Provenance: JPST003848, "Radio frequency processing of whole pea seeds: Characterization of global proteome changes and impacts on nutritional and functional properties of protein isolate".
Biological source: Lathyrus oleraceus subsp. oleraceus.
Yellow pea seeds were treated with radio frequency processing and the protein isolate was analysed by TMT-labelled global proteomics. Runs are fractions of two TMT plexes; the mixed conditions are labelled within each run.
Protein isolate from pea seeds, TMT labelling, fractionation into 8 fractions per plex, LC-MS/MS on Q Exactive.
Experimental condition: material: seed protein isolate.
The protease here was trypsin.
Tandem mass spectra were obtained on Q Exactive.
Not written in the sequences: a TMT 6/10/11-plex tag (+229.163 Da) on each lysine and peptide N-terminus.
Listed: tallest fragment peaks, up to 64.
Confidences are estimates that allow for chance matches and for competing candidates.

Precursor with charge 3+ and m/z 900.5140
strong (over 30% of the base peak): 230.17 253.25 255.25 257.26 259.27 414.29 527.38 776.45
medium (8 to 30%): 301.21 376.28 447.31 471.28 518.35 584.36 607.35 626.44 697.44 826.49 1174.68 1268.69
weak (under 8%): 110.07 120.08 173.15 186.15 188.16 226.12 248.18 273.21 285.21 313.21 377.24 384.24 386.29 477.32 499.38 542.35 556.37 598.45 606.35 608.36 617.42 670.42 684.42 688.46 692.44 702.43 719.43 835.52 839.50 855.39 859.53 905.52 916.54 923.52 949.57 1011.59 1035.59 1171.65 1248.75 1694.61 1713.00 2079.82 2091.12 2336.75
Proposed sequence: M[Oxidation]ASILEPSKPTFFPAMTK, probability 0.90
Modifications: oxidation on M1
Elemental formula: C116[13C]12H206N23[15N]3O32S2
Monoisotopic mass: 2698.5047 Da
Share of listed intensity explained: 28%
Cleavages seen: 8 of 17
Source protein: Pyruvate kinase (KIW84_064783, A0A9D5A6L6)
Organism: Pisum sativum
Interpreted peaks: {"imm F": 120.08, "whole tag": 230.17, "y1": 376.28, "b2-CH4SO": 384.24, "b3-CH4SO": 471.28, "y2": 477.32, "b4-CH4SO": 584.36, "y3": 608.36, "b5-CH4SO": 697.44, "y5": 776.45, "b6-CH4SO": 826.49, "y12++": 905.52, "y6": 923.52, "y8": 1171.65, "y9": 1268.69, "b12-CH4SO": 1713.00}